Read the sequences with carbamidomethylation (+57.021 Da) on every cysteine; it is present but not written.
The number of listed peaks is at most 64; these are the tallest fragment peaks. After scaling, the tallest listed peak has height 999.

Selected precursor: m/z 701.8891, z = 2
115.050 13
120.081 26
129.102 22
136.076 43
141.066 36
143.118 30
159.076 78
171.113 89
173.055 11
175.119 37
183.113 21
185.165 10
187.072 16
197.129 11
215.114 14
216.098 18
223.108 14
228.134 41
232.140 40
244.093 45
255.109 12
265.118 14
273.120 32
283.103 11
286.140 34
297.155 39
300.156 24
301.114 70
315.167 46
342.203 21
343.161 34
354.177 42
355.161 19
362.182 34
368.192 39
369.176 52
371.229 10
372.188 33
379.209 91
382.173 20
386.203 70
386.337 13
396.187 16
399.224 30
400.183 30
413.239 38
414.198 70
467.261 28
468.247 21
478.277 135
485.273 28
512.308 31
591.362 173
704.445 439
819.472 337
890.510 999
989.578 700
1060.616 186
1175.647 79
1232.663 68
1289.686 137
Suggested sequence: LGGN[Deamidated]AVADIIVFGR
Confidence in the match: firm, 99%
Other possibilities: none close
Calculated mass: 1401.7616 Da | Explained intensity: 87% | Bond coverage: 13 of 13
Interpreted peaks:
115.050 → int(GG)
120.081 → imm(F)
143.118 → a2
159.076 → int(N[Deamidated]A-CO)
171.113 → b2
173.055 → int(GN[Deamidated])
175.119 → y1
187.072 → int(N[Deamidated]A)
215.114 → y2-NH3
228.134 → b3
232.140 → y2
244.093 → int(GN[Deamidated]A)
286.140 → int(N[Deamidated]AV)
300.156 → int(ADI)
301.114 → int(GGN[Deamidated]A)
315.167 → a4
342.203 → int(DII)
343.161 → b4
362.182 → y3-NH3
379.209 → y3
386.203 → a5
396.187 → b5-H2O
399.224 → int(VADI)
413.239 → int(ADII)
414.198 → b5
478.277 → y4
591.362 → y5
704.445 → y6
819.472 → y7
890.510 → y8
989.578 → y9
1060.616 → y10
1175.647 → y11
1232.663 → y12
1289.686 → y13

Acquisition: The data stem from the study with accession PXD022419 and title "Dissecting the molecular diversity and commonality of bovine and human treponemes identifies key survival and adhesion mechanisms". Sample details: organism: Treponema phagedenis; material: cell pellet. Digestion enzyme: trypsin. Measurements were performed with Q Exactive as the instrument.